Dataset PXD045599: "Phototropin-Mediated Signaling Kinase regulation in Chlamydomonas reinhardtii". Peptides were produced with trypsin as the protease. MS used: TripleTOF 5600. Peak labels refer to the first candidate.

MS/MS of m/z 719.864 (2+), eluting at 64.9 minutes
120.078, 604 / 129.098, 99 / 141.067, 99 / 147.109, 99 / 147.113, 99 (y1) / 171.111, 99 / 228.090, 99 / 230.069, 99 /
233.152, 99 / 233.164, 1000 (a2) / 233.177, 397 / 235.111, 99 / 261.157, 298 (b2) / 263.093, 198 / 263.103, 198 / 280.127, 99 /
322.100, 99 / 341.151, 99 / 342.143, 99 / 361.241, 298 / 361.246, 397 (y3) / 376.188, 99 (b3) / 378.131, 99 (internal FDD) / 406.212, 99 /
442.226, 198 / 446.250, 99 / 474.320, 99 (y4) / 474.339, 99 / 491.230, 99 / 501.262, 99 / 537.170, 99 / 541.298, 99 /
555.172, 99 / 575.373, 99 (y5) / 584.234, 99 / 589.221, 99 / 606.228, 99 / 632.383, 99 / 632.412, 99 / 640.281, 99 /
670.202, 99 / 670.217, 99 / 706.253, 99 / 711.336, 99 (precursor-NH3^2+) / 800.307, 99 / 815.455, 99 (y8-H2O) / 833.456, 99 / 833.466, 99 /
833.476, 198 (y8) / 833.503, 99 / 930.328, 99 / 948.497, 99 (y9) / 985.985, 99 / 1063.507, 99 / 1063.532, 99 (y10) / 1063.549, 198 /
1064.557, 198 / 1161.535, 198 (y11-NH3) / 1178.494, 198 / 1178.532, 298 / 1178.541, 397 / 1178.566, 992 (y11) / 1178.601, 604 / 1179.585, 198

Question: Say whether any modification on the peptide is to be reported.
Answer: No, none.

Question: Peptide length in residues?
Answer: Number of residues: 13.

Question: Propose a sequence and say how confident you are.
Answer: LFDDDNSGTITIK
P(correct): 0.99

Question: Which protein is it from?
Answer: Caltractin (P05434), residues 109 to 121.

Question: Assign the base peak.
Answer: The ion a2 accounts for m/z 233.164: the first 2 residues (LF), charge 1+, minus CO.